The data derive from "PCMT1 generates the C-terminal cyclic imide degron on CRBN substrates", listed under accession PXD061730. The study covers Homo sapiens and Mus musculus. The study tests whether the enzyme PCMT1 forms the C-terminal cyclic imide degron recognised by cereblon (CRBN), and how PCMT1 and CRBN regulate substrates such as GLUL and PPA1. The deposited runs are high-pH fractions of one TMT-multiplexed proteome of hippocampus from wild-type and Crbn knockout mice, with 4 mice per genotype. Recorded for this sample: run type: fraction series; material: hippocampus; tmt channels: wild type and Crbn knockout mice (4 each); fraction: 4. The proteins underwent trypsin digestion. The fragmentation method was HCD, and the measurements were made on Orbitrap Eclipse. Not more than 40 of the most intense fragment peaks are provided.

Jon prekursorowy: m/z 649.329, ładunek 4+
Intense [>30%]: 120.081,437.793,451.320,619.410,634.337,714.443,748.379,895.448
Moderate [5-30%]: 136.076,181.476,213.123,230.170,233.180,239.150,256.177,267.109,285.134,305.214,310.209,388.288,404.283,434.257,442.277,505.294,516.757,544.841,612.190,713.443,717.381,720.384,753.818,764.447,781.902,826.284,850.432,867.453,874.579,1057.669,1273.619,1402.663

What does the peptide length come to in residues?
17 residues in total.

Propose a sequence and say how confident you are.
[TMTpro]-EAENFHEDDDVDVRPAK[TMTpro]
How sure: 99%

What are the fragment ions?
- 120.081: Imm-F
- 256.177: internal VR
- 267.109: internal HE
- 285.134: internal FH
- 305.214: tag ion
- 310.209: y(3)^2
- 434.257: b(1)
- 437.793: y(5)^2
- 451.320: y(1)
- 505.294: b(2)
- 516.757: b(6)^2
- 544.841: y(7)^2
- 619.410: y(3)
- 634.337: b(3)
- 717.381: y(10)^2
- 720.384: a(4)
- 748.379: b(4)
- 753.818: b(10)^2
- 781.902: y(11)^2
- 850.432: y(12)^2
- 867.453: a(5)
- 874.579: y(5)
- 895.448: b(5)

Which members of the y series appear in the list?
y1, y3, y5, y7, y10, y11 and y12.

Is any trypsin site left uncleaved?
None.